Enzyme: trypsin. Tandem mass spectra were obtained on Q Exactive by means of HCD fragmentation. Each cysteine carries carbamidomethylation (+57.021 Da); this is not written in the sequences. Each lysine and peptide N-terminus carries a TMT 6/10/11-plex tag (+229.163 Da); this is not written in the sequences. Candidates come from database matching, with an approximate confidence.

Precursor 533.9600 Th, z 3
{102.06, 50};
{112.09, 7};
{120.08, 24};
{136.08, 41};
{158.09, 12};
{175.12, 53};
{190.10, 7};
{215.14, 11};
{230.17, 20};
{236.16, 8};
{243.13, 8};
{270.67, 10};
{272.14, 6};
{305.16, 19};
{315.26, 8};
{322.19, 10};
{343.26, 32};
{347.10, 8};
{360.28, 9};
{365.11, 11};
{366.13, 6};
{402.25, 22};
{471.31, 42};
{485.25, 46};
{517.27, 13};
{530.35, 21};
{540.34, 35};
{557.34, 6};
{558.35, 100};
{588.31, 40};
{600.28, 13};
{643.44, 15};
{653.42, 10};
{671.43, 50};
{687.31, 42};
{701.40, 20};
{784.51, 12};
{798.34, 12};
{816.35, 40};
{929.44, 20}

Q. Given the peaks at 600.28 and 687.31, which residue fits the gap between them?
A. Delta = 87.03; match: serine (S) (residue mass 87.03).

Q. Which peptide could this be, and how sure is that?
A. LQSLLESDYFR
Posterior probability: 0.99
Other possibilities: none

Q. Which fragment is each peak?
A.
- y1, 175.12
- y2, 322.19
- y3, 485.25
- y4, 600.28
- y5, 687.31
- y6, 816.35
- y7, 929.44
- b1, 343.26
- b2, 471.31
- b3, 558.35
- b4, 671.43
- b5, 784.51
- y1-NH3, 158.09
- y2-NH3, 305.16
- y6-H2O, 798.34
- b3-H2O, 540.34
- b4-H2O, 653.42
- a1, 315.26
- a3, 530.35
- a4, 643.44
- internal LE-CO, 215.14
- internal LE, 243.13
- internal SDY, 366.13
- imm. E, 102.06
- imm. R-NH3, 112.09
- imm. F, 120.08
- imm. Y, 136.08
- cleaved tag, 230.17

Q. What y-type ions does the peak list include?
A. y1, y2, y3, y4, y5, y6 and y7.